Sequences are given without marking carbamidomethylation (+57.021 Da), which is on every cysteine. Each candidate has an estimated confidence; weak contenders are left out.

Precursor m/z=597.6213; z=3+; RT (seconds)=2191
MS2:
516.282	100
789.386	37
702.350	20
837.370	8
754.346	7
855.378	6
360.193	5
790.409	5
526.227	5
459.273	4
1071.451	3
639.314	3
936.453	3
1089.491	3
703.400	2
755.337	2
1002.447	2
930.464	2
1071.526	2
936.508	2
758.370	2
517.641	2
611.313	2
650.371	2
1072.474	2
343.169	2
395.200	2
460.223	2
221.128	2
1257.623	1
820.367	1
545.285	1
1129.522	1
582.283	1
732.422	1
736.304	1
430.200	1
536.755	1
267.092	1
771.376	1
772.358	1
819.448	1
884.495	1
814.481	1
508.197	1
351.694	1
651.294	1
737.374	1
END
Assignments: y3 +ANR = 360.19, y4 +V = 459.27, y5 +G = 516.28, y6 +W = 702.35, y6(2+) = 351.69, y7 +S = 789.39, y7(2+) = 395.20, y8 +F = 936.45, b5 = 526.23, b6 +I = 639.31, b7 +D = 754.35, b8 +T = 855.38, b9 +F = 1002.45, b10 +S = 1089.49, y3-NH3 = 343.17, y7-H2O = 771.38, y7-NH3 = 772.36, y8-NH3(2+) = 460.22, b5-H2O = 508.20, b7-H2O = 736.30, b8-H2O = 837.37, b10-H2O = 1071.45, a6 = 611.31, int SWGV = 430.20, b7 13C = 755.34
Possible identities:
1. HETASIDTFSWGVANR	99%
Modified residues: none
Formula: C78H115N23O26
Calculated mass: 1789.8384 Da
Precursor error: +2.1 ppm
Matched intensity: 86%
Bond coverage: 9 of 15
Precursor neutral mass: 1789.842 Da
Residues whose order the peaks leave open: H1-S5, A14-R16

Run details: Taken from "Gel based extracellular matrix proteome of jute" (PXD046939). The sample was taken from Corchorus olitorius. Recorded for this sample: strain: O-4; material: seedling. Digestion enzyme: trypsin. The mass spectrometer was TripleTOF 6600.